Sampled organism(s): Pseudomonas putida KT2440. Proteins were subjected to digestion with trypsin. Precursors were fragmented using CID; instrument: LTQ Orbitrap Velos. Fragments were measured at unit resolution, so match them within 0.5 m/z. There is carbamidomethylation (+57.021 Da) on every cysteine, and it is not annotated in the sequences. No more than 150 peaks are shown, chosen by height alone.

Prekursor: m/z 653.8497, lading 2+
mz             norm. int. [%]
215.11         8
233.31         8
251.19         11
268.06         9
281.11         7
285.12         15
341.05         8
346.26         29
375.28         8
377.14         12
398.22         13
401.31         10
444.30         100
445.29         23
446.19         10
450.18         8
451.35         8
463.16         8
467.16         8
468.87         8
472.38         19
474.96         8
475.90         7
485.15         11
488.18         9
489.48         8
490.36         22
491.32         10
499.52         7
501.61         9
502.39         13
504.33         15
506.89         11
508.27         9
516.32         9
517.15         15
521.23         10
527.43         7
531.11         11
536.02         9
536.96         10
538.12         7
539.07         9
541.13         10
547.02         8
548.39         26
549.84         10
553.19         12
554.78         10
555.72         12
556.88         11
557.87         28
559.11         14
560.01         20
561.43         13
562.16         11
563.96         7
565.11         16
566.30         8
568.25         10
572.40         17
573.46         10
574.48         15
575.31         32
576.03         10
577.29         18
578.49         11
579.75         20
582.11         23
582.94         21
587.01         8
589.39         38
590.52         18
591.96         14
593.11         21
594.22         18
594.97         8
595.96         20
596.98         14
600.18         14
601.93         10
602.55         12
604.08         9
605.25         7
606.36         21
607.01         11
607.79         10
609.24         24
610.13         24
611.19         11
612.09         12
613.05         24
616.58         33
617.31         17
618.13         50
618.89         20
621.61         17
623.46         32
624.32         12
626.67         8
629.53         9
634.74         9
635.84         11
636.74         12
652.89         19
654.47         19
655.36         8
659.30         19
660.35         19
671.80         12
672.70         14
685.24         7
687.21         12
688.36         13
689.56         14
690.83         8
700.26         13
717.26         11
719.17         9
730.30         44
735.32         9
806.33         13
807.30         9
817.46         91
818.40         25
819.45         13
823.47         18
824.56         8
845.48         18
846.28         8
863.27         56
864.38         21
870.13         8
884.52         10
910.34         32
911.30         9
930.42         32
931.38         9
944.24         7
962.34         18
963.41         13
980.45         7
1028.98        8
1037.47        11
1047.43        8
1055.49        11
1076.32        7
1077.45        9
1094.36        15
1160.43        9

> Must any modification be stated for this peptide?
None to report.

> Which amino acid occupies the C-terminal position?
Lysine (K)

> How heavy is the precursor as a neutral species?
The value is 1305.685 Da, the product of (m/z − 1.00728) and 2.

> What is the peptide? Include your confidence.
ASAFISASQPSIK [99%]

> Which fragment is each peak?
  444.30 y4
  817.46 y8
  863.27 b9
  618.13 y12++
  730.30 y7
  575.31 y11++
  930.42 y9
  818.40 y8 iso1
  445.29 y4 iso1
  490.36 b5
  864.38 b9 iso1
  659.30 y6
  577.29 b6
  572.40 y5
  377.14 b4
  491.32 b5 iso1
  931.38 y9 iso1
  1160.43 b12
  735.32 b8
  1077.45 y10
  1047.43 b11

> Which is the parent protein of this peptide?
AsmA domain-containing protein (PP_0287, Q88R47), residues 212 to 224.

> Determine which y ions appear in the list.
y4, y5, y6, y7, y8, y9, y10, y11 and y12.